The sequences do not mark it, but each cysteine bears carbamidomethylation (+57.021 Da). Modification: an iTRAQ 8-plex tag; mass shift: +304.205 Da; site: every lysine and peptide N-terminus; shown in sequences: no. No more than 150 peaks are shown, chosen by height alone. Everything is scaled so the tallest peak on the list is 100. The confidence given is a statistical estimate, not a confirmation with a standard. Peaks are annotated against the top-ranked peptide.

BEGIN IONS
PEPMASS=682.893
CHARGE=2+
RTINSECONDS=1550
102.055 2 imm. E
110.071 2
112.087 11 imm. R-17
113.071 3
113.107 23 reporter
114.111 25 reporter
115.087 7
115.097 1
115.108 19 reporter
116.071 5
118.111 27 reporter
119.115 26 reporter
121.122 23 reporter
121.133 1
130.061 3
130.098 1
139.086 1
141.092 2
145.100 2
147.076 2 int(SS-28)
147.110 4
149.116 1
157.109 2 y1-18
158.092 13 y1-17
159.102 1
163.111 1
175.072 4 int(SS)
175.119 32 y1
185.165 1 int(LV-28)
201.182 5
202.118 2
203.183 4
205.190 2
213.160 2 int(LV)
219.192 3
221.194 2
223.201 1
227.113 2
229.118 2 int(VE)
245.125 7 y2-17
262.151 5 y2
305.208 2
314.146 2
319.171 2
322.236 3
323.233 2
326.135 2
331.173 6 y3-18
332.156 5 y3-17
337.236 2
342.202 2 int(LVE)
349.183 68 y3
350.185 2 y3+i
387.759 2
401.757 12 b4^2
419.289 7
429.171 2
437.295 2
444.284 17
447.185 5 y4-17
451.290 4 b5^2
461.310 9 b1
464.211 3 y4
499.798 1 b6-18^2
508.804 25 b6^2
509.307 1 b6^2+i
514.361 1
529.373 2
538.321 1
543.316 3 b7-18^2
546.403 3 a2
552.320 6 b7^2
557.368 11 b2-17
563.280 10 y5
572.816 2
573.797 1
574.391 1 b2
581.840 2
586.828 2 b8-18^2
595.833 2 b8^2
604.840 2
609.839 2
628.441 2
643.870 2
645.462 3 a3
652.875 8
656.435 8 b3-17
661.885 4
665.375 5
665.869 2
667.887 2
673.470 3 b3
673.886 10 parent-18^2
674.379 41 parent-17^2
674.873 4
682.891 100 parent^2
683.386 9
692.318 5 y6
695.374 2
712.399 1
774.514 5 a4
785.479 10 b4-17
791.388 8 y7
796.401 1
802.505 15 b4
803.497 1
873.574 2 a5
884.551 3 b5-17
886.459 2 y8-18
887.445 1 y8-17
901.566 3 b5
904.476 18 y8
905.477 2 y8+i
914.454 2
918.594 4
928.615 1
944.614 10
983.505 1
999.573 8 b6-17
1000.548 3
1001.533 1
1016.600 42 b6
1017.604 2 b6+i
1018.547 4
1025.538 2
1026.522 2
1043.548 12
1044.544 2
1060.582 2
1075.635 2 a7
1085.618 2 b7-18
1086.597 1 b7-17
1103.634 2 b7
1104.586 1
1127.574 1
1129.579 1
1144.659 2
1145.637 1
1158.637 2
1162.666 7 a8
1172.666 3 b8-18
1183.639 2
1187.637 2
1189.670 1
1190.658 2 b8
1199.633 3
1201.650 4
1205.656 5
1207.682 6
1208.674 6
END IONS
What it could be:
1. RLVEVDSSR (0.99)
Mods: only the fixed ones | Chemical formula: C50[13C]7H101N18[15N]O19 | Calculated monoisotopic mass: 1363.7726 Da | Cleavages seen: 8 of 8 | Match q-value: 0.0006 | Measured neutral mass: 1363.771 Da | Residues the ladder does not order: none

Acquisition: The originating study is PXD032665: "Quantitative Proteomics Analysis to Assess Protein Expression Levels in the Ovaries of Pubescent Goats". Sampled organism(s): Capra hircus. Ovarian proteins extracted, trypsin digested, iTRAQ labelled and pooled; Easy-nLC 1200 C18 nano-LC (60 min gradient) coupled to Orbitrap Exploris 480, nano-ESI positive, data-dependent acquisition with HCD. Experimental condition: strain: Anhui white goat; material: ovary; itraq mix: prepubertal and pubertal ovaries. Digestion was done with trypsin.